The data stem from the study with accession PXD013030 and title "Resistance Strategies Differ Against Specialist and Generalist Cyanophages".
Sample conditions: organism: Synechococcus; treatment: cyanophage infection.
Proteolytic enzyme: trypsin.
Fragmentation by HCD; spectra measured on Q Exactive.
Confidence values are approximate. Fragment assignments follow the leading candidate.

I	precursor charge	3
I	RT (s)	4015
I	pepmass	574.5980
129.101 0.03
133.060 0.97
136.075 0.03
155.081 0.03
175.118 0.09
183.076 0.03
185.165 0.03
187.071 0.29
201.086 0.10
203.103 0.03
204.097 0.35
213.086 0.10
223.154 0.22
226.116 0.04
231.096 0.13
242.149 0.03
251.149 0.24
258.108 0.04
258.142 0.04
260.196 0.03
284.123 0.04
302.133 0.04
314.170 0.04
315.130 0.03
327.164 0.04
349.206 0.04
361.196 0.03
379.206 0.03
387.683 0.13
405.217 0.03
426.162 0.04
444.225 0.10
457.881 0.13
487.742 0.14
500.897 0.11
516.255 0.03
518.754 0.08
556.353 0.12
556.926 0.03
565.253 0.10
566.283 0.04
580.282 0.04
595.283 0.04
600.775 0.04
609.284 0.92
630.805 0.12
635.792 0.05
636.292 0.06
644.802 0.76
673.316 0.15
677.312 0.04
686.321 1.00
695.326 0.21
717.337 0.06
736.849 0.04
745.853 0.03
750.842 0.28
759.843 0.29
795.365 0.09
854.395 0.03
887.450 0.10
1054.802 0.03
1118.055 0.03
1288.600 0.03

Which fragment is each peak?
y1 +N = 133.060 | y2 +A = 204.097 | b2 +HI = 251.149 | b3 +Q = 379.206 | b5 +SN = 580.282 | b6 +H = 717.337 | b7++ +G = 387.683 | b8 +L = 887.450 | b8++ = 444.225 | b9++ +S = 487.742 | b10++ +G = 516.255 | b12++ +DA = 609.284 | b13 +A = 1288.600 | b13++ = 644.802 | b14++ +T = 695.326 | b15++ +E = 759.843 | b16++ +A = 795.365 | y2-NH3 = 187.071 | y3-H2O = 315.130 | b3-H2O = 361.196 | b11-NH3++ = 565.253 | b12-NH3++ = 600.775 | b13-H2O++ = 635.792 | b13-NH3++ = 636.292 | b14-H2O++ = 686.321 | b15-H2O++ = 750.842 | a2 = 223.154 | internal-EA-H2O = 183.076 | internal-EA = 201.086 | internal-TE-CO = 203.103 | internal-TE-H2O = 213.086 | internal-TE = 231.096 | internal-IQ = 242.149 | internal-DAA = 258.108 | internal-GLS = 258.142 | internal-ATE-H2O = 284.123 | internal-ATE = 302.133

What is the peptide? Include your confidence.
HIQSNHGLSGDAATEAN
P(correct): 99%
Competing matches: none

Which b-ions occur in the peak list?
b2, b3, b5, b6, b7, b8, b9, b10, b12, b13, b14, b15 and b16.

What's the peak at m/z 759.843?
m/z 759.843 corresponds to b15++, i.e. the first 15 residues (HIQSNHGLSGDAATE), charge 2+.

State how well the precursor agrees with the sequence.
Error -2.5 ppm vs. calculated m/z 574.5994.